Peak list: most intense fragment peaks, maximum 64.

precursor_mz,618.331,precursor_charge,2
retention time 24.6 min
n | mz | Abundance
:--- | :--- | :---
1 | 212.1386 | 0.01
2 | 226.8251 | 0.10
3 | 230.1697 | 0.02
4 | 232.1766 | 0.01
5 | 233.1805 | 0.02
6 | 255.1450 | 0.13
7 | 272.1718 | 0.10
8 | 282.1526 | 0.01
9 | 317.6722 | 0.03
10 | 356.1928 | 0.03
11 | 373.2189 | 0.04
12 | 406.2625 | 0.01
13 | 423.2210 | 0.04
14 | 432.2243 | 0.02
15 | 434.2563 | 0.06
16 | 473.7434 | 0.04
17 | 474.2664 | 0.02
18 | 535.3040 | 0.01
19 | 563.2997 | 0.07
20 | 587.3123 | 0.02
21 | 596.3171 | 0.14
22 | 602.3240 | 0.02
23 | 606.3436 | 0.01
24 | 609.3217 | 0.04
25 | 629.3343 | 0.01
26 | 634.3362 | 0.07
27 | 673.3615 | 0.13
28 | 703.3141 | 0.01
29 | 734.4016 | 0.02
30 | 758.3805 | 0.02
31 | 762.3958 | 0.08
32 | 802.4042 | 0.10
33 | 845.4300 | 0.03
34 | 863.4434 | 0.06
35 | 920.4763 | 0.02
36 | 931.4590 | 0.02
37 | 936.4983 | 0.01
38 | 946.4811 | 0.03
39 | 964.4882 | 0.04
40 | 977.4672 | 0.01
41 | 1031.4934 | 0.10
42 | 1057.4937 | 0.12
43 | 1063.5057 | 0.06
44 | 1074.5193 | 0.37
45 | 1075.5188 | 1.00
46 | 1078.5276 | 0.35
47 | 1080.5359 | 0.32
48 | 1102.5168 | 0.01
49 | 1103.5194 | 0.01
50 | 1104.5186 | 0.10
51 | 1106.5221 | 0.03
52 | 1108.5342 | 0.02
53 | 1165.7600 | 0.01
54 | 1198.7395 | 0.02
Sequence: [+304.2071]-EEAQTTPR [near certain, 99%]
Molecular formula: C45[13C]7H87N13[15N]2O19
Explained intensity: 26%
Protein: Outer membrane protein (Bd0883, Q6MPH1)
Protein's organism: Bdellovibrio bacteriovorus
Measured neutral mass: 1234.647 Da
Annotated peaks:
255.1450,y2-NH3
272.1718,y2
356.1928,y3-NH3
373.2189,y3
406.2625,a1
434.2563,b1
474.2664,y4
535.3040,a2
563.2997,b2
602.3240,y5
606.3436,a3
609.3217,p-H2O(2+)
634.3362,b3
673.3615,y6
734.4016,a4
762.3958,b4
802.4042,y7
845.4300,b5-H2O
863.4434,b5
936.4983,a6
946.4811,b6-H2O
964.4882,b6

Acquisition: The sample was sourced from Bdellovibrio bacteriovorus HD100. The sample: strain: HD100 and K-12 MG1655; material: cell pellet; genotype: wild type; medium: Ca/HEPES buffer. Protein cleavage by trypsin. Mass spectrometer used: Orbitrap Fusion Lumos.